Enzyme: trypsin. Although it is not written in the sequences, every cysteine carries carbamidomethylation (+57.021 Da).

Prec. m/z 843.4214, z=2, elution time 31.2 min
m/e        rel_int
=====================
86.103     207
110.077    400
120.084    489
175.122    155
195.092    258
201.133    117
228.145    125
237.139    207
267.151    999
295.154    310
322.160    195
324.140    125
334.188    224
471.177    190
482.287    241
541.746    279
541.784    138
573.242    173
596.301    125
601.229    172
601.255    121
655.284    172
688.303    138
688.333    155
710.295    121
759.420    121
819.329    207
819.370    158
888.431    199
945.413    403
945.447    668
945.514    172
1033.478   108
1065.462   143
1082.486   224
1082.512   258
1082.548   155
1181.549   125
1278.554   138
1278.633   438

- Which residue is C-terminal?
  R, arginine.

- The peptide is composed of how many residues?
  Its length is 14 residues.

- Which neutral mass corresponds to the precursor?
  From (m/z − 1.00728) × 2 we get 1684.828 Da.

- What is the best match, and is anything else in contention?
  FFLPVHGEYNHVAR, probability 0.99

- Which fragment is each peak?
  120.084 → a1
175.122 → y1
228.145 → y2-H2O
237.139 → VH internal
267.151 → a2
295.154 → b2
334.188 → PVH internal
482.287 → y4
541.746 → y9++
759.420 → y6
888.431 → y7
945.447 → y8
1065.462 → y9-NH3
1082.512 → y9
1181.549 → y10
1278.633 → y11